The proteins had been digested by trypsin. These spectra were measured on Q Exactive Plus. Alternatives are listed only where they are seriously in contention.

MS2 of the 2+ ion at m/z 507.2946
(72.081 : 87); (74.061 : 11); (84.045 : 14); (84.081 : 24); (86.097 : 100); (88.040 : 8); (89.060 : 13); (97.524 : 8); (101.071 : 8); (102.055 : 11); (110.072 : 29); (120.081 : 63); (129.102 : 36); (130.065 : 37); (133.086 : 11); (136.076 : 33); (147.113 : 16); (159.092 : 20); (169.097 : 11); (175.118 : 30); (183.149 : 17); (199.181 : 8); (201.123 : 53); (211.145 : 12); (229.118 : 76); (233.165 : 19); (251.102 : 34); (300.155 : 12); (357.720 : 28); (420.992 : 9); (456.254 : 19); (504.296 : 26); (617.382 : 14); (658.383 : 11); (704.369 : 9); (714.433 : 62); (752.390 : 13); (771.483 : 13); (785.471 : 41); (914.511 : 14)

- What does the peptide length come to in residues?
  Number of residues: 9.

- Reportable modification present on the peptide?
  Modifications to report: none.

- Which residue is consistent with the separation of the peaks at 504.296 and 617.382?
  The observed gap, 113.086, agrees with the residue mass of leucine or isoleucine (L/I), 113.084.

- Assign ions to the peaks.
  {"imm V": 72.081, "imm E-H2O": 84.045, "imm L/I": 86.097, "imm E": 102.055, "internal AP": 169.097, "y1": 175.118, "internal PI-CO": 183.149, "a2": 201.123, "internal PI": 211.145, "b2": 229.118, "b3": 300.155, "y6++": 357.720, "y4": 504.296, "y5": 617.382, "y6": 714.433, "y7": 785.471, "y8": 914.511}

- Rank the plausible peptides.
  VEAPIMVVR
Confidence: 99%

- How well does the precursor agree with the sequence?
  Calc. m/z 507.2942, error +0.7 ppm.

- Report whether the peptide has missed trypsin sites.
  None were missed.

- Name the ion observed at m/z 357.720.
  The peak at m/z 357.720 is y6++: the last 6 residues (PIMVVR), charge 2+.

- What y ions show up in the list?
  y1, y4, y5, y6, y7 and y8.